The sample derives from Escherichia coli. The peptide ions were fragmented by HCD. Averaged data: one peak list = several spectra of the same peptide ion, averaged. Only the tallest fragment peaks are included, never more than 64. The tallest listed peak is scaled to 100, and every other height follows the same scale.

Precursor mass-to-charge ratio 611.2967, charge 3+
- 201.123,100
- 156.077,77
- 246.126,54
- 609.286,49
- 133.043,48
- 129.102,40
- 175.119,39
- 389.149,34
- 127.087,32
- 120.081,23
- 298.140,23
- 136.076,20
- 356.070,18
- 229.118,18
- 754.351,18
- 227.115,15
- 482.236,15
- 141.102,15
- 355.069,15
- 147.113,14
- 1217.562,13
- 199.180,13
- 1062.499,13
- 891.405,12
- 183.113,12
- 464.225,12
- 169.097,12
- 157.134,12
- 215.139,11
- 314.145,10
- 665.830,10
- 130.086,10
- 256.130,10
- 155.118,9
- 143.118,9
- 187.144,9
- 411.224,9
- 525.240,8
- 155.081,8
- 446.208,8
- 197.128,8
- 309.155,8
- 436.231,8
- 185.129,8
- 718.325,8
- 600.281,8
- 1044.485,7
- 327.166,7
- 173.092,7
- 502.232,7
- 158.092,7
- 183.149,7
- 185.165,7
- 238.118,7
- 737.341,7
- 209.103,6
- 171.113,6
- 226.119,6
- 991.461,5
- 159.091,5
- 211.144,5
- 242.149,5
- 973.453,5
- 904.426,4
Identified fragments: 201.123 [a2] | 156.077 [y1] | 609.286 [y13^2+] | 133.043 [imm(C(cam))] | 389.149 [b3] | 229.118 [b2] | 754.351 [y8] | 227.115 [y2] | 482.236 [y5] | 141.102 [int PA-CO] | 1217.562 [y13] | 891.405 [y9] | 464.225 [y5-H2O] | 169.097 [int PA] | 314.145 [y3] | 665.830 [y14^2+] | 256.130 [int PAS] | 525.240 [y11^2+] | 446.208 [y9^2+] | 600.281 [y13-H2O^2+] | 327.166 [int PASA] | 502.232 [b4] | 183.149 [int IP-CO] | 238.118 [int PAS-H2O] | 209.103 [y2-H2O] | 211.144 [int IP]
Likeliest peptide: DIC[Carbamidomethyl]LIPASAHGTNPASAH (99%)
PTMs: carbamidomethylation on C3
Elemental formula: C77H122N24O26S
Matched intensity: 51%
Order taken from the database: D1-I2, P6-A7, S8-A9, G11-N13, P14-A15